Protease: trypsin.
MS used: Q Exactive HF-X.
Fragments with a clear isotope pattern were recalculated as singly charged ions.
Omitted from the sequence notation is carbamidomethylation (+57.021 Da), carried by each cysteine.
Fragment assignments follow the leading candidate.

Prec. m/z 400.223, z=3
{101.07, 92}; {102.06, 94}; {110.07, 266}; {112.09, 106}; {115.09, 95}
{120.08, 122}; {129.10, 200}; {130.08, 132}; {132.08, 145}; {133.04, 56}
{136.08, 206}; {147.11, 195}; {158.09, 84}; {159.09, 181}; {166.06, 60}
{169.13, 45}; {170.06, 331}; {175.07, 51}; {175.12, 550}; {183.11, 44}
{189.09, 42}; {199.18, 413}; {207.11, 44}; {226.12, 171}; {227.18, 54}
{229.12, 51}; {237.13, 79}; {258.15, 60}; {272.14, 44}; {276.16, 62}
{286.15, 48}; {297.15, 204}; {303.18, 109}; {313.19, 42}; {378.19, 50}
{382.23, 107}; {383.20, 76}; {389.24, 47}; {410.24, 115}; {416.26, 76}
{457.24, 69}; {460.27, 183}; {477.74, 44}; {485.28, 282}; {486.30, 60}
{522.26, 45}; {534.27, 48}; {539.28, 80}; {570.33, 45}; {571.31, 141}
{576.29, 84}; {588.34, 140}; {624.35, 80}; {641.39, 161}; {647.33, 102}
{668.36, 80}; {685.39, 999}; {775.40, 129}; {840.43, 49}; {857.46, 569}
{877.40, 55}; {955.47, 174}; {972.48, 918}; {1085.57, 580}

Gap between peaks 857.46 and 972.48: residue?
The observed gap, 115.02, agrees with the residue mass of aspartate (D), 115.03.

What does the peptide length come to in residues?
A total of 10 residues.

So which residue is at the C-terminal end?
The residue is arginine (R).

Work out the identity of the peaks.
175.12 → y1
485.28 → y4
641.39 → y5
857.46 → y7
972.48 → y8
1085.57 → y9
227.18 → b2
158.09 → y1-NH3
272.14 → y2-NH3
624.35 → y5-NH3
840.43 → y7-NH3
955.47 → y8-NH3
477.74 → y8-H2O(2+)
199.18 → a2
383.20 → int. ERP
102.06 → E immonium
112.09 → R-NH3 immonium

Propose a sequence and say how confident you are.
LLDSERPVNR
Probability: 99%

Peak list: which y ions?
y1, y4, y5, y7, y8 and y9.